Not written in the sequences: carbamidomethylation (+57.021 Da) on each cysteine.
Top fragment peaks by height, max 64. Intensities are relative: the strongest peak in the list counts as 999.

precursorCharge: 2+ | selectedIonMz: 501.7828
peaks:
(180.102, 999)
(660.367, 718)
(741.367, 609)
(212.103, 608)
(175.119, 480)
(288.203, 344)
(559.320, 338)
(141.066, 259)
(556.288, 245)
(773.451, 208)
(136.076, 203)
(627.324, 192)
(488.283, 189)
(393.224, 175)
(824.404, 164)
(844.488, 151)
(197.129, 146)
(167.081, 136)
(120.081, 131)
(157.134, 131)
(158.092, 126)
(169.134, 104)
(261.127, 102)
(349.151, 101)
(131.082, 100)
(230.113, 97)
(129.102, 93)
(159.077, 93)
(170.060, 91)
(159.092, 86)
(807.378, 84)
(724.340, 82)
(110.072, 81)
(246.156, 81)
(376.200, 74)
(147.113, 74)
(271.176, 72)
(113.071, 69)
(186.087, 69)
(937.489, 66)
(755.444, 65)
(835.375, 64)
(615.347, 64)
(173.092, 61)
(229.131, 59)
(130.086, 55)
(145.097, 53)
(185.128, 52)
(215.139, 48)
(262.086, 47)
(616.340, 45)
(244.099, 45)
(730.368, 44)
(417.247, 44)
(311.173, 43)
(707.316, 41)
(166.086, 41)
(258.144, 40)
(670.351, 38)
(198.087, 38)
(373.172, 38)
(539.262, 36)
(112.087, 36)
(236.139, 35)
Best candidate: GTALTAAEIR (0.99)
Chemical formula: C42H75N13O15
Error: +0.5 ppm
Explained intensity: 48%
From protein: Eukaryotic translation initiation factor 2D (LOC118271134, A0A9R0ELM1)
Order taken from the database: G1-T2
Fragment matches: 112.087: Imm-R-NH3; 131.082: a(2); 141.066: b(2)-H2O; 145.097: TA-CO internal; 157.134: AL-CO internal; 158.092: y(1)-NH3; 159.077: b(2); 173.092: TA internal; 175.119: y(1); 185.128: AL internal; 197.129: LT-H2O internal; 212.103: b(3)-H2O; 215.139: LT internal; 230.113: b(3); 271.176: y(2)-NH3; 288.203: y(2); 373.172: TAAE internal; 417.247: y(3); 488.283: y(4); 559.320: y(5); 660.367: y(6); 755.444: y(7)-H2O; 773.451: y(7); 844.488: y(8)

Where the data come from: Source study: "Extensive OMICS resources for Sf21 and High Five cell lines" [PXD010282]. The study covers Spodoptera frugiperda and Trichoplusia ni. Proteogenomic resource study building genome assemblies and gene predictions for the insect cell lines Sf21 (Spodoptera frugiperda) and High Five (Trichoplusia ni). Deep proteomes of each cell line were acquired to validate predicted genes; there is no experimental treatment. Conditions of this sample: strain: Sf21; material: cells; extract: tryptic peptides, high pH reversed-phase prefractionated; method: MaxQuant Andromeda peak list, HCD FTMS. enzyme=trypsin. The peak lists were processed by MaxQuant, which moves fragments of known charge to their 1+ m/z.